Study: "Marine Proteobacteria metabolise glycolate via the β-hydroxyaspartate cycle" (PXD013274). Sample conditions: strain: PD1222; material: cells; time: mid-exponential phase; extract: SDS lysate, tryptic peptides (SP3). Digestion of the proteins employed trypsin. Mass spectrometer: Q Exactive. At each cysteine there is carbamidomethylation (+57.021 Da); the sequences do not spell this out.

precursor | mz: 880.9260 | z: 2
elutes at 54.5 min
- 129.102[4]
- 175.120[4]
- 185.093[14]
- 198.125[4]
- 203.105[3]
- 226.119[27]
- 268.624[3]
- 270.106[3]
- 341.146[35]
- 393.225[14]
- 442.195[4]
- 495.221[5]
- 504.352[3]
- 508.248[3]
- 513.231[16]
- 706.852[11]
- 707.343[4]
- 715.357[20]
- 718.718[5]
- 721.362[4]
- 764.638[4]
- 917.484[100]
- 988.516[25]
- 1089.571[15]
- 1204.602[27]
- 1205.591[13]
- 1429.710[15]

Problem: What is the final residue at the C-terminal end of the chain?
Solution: Arginine [R].

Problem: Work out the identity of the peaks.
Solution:
y9	917.484
internal PQD	341.146
internal PQ	226.119
y12	1204.602
y10	988.516
y14++	715.357
internal PQDTA	513.231
y11	1089.571
y14	1429.710
b2-H2O	185.093
y3	393.225
y14-NH3++	706.852
y7	721.362
internal PQDT	442.195
internal PQ-CO	198.125
y1	175.120
y4	508.248
b2	203.105

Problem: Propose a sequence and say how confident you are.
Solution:
- TTEPQDTAPVAAADFAR (prob. 0.99)